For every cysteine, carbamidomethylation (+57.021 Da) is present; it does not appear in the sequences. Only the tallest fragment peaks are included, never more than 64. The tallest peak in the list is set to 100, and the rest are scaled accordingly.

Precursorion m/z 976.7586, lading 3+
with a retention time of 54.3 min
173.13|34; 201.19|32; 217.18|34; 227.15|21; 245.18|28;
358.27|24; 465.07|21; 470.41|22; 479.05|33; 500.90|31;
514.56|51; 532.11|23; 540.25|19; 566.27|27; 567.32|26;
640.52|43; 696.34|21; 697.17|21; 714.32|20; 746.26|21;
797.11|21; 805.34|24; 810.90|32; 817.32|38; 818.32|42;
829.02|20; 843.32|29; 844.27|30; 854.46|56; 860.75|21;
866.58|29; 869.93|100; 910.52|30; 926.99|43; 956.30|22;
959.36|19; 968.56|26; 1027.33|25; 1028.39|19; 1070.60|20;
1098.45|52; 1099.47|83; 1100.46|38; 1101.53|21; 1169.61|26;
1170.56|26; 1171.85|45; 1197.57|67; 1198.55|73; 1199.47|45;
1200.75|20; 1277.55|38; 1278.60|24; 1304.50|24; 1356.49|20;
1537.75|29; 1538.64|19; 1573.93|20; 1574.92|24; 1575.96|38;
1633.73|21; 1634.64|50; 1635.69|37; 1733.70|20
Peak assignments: no ion series assigned
Likeliest peptide: not identified

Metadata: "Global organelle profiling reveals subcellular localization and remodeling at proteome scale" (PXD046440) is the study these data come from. Species listed for the study: Homo sapiens and Human coronavirus OC43. The study maps the subcellular location of human proteins by immuno-capture of organelles and subcellular structures from HEK293 cells carrying CRISPR-introduced endogenous tags, followed by mass spectrometry. It also profiles how protein localization changes after infection with coronavirus OC43. A centrifugation-based nuclear/organelle/cytosol fractionation complements the immunoprecipitations. The sample: strain: HEK293; material: cells. Proteins were digested with trypsin. Instrument: Orbitrap Fusion Lumos (fragmentation by HCD). MS2 resolution: low (0.5 m/z tolerance).